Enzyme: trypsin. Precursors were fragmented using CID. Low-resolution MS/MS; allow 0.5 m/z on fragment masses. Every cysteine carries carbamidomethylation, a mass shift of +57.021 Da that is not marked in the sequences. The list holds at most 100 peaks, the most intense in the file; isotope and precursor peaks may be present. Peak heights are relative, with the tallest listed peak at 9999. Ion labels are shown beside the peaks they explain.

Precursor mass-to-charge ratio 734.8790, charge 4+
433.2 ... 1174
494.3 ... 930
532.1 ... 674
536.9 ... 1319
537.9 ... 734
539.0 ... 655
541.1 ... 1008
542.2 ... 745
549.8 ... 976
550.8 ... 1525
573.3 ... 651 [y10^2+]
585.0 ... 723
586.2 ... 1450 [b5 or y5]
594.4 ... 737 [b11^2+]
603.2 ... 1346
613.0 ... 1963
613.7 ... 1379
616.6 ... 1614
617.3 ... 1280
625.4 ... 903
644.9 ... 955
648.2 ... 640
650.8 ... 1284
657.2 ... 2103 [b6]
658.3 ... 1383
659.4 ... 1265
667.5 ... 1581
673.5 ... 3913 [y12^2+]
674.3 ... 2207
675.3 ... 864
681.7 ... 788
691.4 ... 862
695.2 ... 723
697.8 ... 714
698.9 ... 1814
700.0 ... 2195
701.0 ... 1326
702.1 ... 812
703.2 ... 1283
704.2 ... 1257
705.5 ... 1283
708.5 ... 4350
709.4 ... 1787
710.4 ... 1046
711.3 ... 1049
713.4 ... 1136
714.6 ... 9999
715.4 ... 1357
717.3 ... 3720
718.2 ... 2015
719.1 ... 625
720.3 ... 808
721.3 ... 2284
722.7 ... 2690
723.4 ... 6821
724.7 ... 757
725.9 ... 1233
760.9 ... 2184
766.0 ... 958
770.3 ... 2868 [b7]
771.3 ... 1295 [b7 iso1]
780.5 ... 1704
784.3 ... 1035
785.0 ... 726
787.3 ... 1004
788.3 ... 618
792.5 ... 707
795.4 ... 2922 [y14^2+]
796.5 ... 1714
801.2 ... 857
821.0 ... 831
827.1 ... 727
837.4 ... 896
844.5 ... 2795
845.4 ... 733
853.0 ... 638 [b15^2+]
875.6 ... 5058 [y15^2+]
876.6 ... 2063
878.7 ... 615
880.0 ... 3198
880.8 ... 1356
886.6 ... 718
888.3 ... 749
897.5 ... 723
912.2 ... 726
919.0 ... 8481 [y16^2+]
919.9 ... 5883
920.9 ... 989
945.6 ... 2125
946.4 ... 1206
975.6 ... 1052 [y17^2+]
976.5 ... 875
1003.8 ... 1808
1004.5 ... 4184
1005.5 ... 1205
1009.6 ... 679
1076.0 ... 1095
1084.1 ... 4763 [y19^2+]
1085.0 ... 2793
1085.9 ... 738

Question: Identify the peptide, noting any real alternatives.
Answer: TKDLQAICGLSCDELSSMVLELKGLR
Posterior probability: 99%

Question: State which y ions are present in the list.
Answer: y10, y12, y14, y15, y16, y17 and y19.

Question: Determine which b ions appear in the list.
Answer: b6, b7, b11 and b15.

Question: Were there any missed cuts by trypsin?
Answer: 2, C-terminal to K2 and K23.

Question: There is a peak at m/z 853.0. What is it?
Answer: That's b15^2+ at m/z 853.0, in other words the first 15 residues (TKDLQAICGLSCDEL), charge 2+.